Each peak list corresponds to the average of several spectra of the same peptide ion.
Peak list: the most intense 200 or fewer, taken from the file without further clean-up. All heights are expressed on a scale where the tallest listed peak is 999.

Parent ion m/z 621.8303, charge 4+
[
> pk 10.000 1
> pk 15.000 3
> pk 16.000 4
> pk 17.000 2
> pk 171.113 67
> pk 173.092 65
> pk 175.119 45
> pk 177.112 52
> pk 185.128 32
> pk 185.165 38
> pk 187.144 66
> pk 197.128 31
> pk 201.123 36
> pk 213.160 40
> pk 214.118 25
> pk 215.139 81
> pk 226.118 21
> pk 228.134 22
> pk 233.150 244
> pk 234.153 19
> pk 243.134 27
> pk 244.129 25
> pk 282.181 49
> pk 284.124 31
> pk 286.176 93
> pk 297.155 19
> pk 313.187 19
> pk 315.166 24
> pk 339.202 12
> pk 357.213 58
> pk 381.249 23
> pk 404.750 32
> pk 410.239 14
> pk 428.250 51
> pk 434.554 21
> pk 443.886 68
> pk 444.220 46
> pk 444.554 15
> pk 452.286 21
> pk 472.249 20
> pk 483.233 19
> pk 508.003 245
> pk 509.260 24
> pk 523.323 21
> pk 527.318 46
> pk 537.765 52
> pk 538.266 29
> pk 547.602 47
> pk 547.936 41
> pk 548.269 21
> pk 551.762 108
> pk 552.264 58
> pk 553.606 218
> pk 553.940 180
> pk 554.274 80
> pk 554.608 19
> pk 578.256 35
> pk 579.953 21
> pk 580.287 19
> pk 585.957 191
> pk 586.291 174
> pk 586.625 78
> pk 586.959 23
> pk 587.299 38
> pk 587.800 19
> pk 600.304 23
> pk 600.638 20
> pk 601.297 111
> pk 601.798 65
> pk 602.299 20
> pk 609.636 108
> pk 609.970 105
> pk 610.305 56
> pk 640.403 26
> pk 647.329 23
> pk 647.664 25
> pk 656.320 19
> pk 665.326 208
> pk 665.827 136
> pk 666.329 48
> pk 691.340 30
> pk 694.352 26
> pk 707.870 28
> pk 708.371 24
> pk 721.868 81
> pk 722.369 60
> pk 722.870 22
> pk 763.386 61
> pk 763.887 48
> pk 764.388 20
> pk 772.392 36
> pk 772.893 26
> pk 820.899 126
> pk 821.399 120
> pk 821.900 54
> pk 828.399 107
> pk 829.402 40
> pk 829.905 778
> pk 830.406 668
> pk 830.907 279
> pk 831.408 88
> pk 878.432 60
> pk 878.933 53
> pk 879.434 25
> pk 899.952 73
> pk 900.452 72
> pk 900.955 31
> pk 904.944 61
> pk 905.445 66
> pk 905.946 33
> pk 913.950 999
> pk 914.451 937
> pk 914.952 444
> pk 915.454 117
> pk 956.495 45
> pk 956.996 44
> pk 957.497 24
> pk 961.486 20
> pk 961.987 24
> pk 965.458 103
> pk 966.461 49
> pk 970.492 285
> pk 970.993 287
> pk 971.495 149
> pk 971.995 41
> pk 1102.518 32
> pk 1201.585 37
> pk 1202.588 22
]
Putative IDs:
1) ERYELHHHVQITDPAIVAAATL (0.99)
Modifications: none; Chemical formula: C111H174N32O33; Matched intensity: 88%; Protein's organism: Escherichia coli; Residues whose order the peaks leave open: E1-E4, V17-A20, T21-L22
Ions assigned: 171.11 = internal VA | 173.09 = internal AT | 185.13 = internal AI | 185.17 = internal IV-CO | 213.16 = internal IV | 214.12 = internal AAA | 215.14 = y2-H2O | 226.12 = internal AAT-H2O | 228.13 = internal VQ | 233.15 = y2 | 234.15 = y2 M+1 | 243.13 = internal EL | 244.13 = internal AAT | 282.18 = internal PAI | 284.12 = internal DPA | 286.18 = y3-H2O | 313.19 = internal VAAA | 315.17 = internal AAAT | 357.21 = y4-H2O | 381.25 = internal PAIV | 428.25 = y5-H2O | 443.89 = b10^3 | 444.22 = b10^3 M+1 | 444.55 = b10^3 M+2 | 452.29 = internal PAIVA | 483.23 = b7^2 | 523.32 = internal PAIVAA | 527.32 = y6-H2O | 551.76 = b8^2 | 552.26 = b8^2 M+1 | 553.61 = b13^3 | 553.94 = b13^3 M+1 | 554.27 = b13^3 M+2 | 554.61 = b13^3 M+3 | 578.26 = b4 | 585.96 = b14^3 | 586.29 = b14^3 M+1 | 586.63 = b14^3 M+2 | 586.96 = b14^3 M+3 | 601.30 = b9^2 | 601.80 = b9^2 M+1 | 602.30 = b9^2 M+2 | 609.64 = b15^3 | 609.97 = b15^3 M+1 | 610.31 = b15^3 M+2 | 640.40 = y7-H2O | 647.33 = b16^3 | 647.66 = b16^3 M+1 | 656.32 = b10-H2O^2 | 665.33 = b10^2 | 665.83 = b10^2 M+1 | 666.33 = b10^2 M+2 | 691.34 = b5 | 721.87 = b11^2 | 722.37 = b11^2 M+1 | 722.87 = b11^2 M+2 | 763.39 = b12-H2O^2 | 763.89 = b12-H2O^2 M+1 | 764.39 = b12-H2O^2 M+2 | 772.39 = b12^2 | 772.89 = b12^2 M+1 | 820.90 = b13-H2O^2 | 821.40 = b13-H2O^2 M+1 | 821.90 = b13-H2O^2 M+2 | 828.40 = b6 | 829.40 = b6 M+1 | 829.91 = b13^2 | 830.41 = b13^2 M+1 | 830.91 = b13^2 M+2 | 831.41 = b13^2 M+3 | 878.43 = b14^2 | 878.93 = b14^2 M+1 | 879.43 = b14^2 M+2 | 904.94 = b15-H2O^2 | 905.45 = b15-H2O^2 M+1 | 905.95 = b15-H2O^2 M+2 | 913.95 = b15^2 | 914.45 = b15^2 M+1 | 914.95 = b15^2 M+2 | 915.45 = b15^2 M+3 | 961.49 = b16-H2O^2 | 961.99 = b16-H2O^2 M+1 | 965.46 = b7 | 966.46 = b7 M+1 | 970.49 = b16^2 | 970.99 = b16^2 M+1 | 971.50 = b16^2 M+2 | 972.00 = b16^2 M+3 | 1102.52 = b8 | 1201.59 = b9 | 1202.59 = b9 M+1

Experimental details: Derived from Escherichia coli. Fragmentation = HCD.